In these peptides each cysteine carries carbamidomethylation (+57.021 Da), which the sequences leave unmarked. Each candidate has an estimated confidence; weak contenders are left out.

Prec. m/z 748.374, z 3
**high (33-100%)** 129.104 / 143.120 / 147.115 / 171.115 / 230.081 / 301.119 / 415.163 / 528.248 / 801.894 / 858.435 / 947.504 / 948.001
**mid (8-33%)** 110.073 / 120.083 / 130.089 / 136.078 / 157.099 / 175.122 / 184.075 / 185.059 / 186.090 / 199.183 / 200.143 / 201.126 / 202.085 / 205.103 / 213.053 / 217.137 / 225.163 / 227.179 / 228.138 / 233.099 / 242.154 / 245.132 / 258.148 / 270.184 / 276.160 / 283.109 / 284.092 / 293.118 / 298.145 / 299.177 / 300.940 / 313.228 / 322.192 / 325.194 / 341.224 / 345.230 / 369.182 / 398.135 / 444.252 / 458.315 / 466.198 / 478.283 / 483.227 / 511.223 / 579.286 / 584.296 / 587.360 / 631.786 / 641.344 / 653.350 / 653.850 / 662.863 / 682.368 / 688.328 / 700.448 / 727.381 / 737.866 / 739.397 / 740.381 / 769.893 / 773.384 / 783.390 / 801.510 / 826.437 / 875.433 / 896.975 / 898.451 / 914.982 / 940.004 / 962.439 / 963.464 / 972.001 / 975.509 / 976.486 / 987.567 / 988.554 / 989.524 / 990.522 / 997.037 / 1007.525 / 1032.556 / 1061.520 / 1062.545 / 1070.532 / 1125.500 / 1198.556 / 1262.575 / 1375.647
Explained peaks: 110.073 is Imm-H, 129.104 is y1-H2O, 130.089 is y1-NH3, 136.078 is Imm-Y, 143.120 is internal LG-CO, 147.115 is y1, 171.115 is internal LG, 186.090 is internal AN, 199.183 is internal LL-CO, 200.143 is internal NL-CO, 202.085 is a2, 213.053 is b2-NH3, 227.179 is internal LL, 228.138 is internal NL, 230.081 is b2, 242.154 is internal LGA, 258.148 is y2-H2O, 276.160 is y2, 283.109 is b3-H2O, 284.092 is b3-NH3, 298.145 is internal PAE, 299.177 is internal ANL, 301.119 is b3, 341.224 is internal NLL, 398.135 is b4-NH3, 415.163 is b4, 444.252 is y4, 511.223 is b5-NH3, 528.248 is b5, 631.786 is y10(2+), 641.344 is b12(2+), 688.328 is y11(2+), 737.866 is y12(2+), 769.893 is b14(2+), 773.384 is y13(2+), 801.894 is y14(2+), 826.437 is y15-CH4SO(2+), 858.435 is y15(2+), 914.982 is y16(2+), 940.004 is y17-CH4SO(2+), 962.439 is y8, 972.001 is y17(2+), 1007.525 is y18(2+), 1125.500 is y9, 1262.575 is y10, 1375.647 is y11
Sequence: NDANLLGAVIHYQEM[Oxidation]NPAEK, firm
Mods: oxidation on M15; Molecular formula: C96H151N27O33S; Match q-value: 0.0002; Order not shown by the fragments: N1-D2, Q13-E14, M15-N16, P17-A18

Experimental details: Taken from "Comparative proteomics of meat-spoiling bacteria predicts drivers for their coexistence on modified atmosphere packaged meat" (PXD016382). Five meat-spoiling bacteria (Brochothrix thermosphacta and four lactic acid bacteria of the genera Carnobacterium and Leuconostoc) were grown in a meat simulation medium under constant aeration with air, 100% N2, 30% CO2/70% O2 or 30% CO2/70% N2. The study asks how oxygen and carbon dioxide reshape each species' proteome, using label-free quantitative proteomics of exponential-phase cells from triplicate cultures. Sample details: material: bacterial cells; medium: meat simulation medium; time: exponential growth phase. The protein sample was treated with trypsin for digestion. Peptides were fragmented with HCD and the spectra were recorded on Q Exactive HF-X.